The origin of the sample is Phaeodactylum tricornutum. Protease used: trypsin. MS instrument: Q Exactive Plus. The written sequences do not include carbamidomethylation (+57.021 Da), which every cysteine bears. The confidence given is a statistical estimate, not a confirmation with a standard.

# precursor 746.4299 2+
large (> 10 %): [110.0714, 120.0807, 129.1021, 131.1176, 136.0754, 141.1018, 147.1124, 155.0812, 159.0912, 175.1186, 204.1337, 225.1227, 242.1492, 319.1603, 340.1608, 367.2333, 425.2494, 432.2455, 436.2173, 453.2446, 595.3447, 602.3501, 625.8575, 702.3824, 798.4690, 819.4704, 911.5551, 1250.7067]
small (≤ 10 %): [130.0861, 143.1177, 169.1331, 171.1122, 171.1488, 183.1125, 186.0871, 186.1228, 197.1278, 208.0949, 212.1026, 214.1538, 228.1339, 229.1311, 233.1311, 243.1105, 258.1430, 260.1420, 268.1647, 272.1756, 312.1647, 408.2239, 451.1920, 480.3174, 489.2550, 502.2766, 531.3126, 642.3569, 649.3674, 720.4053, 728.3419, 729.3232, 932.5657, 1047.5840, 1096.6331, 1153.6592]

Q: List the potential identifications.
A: IQPGGQIPVAVIDGK
Conf.: firm
Competing matches: nothing close

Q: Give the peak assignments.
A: y1-18 = 129.1021, y1-17 = 130.0861, internal VA-28 = 143.1177, y1 = 147.1124, internal PG = 155.0812, internal PV-28 = 169.1331, internal VA = 171.1122, internal GQ = 186.0871, y2-18 = 186.1228, internal PV = 197.1278, y2 = 204.1337, internal PGG = 212.1026, a2 = 214.1538, b2-17 = 225.1227, b2 = 242.1492, internal GGQ = 243.1105, internal PVA = 268.1647, y3 = 319.1603, internal QPGG = 340.1608, internal PVAV = 367.2333, a5 = 425.2494, y4 = 432.2455, b5-17 = 436.2173, b5 = 453.2446, internal PVAVI = 480.3174, y5 = 531.3126, internal PVAVID = 595.3447, y6 = 602.3501, y13^2+ = 625.8575, y8 = 798.4690, y9 = 911.5551, y11 = 1096.6331, y12 = 1153.6592, y13 = 1250.7067

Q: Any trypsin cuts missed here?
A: None were missed.

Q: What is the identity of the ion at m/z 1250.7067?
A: The ion at m/z 1250.7067 is y13, corresponding to the last 13 residues (PGGQIPVAVIDGK), charge 1+.

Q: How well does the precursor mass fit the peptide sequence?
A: -0.3 ppm, based on a calculated m/z of 746.4301.